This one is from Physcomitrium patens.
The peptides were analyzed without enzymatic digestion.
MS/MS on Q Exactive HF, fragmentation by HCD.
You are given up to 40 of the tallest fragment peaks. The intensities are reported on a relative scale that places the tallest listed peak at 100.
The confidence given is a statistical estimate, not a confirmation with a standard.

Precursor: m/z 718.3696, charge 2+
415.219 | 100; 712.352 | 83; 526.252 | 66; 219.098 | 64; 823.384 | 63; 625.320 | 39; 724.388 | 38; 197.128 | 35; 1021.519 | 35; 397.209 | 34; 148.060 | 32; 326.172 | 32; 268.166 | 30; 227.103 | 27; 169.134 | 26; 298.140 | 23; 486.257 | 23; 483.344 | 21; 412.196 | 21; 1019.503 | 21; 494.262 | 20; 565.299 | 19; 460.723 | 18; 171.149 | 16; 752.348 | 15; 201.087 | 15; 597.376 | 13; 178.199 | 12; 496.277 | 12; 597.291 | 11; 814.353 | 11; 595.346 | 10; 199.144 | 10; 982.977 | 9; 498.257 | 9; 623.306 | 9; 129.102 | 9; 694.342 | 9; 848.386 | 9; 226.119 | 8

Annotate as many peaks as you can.
148.060  y1 +E
219.098  y2 +A
415.219  y4 +PV
486.257  y5 +A
712.352  y7 +PE
199.144  b2 +VV
595.346  b6
724.388  b7 +E
1021.519  b10 +PEA
201.087  y2-H2O
397.209  y4-H2O
597.291  y6-H2O
694.342  y7-H2O
823.384  y8-H2O
171.149  a2
169.134  int(VP-CO)
197.128  int(VP)
227.103  int(PE)
268.166  int(APV)
298.140  int(AEP)
326.172  int(VPE)
494.262  int(PEAPV)
526.252  int(PEVAE)
565.299  int(PEAPVA)
623.306  int(PEVAEP)

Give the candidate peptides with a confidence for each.
VVPEVAEPEAPVAE
P(correct): 0.98

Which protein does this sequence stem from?
Uncharacterized protein (PHYPA_025712, A0A2K1IQN4), residues 743 to 756 (other genes whose proteins hold it: 6).

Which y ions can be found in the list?
y1, y2, y4, y5 and y7.

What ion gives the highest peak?
Peak m/z 415.219 -> y4: the last 4 residues (PVAE), charge 1+.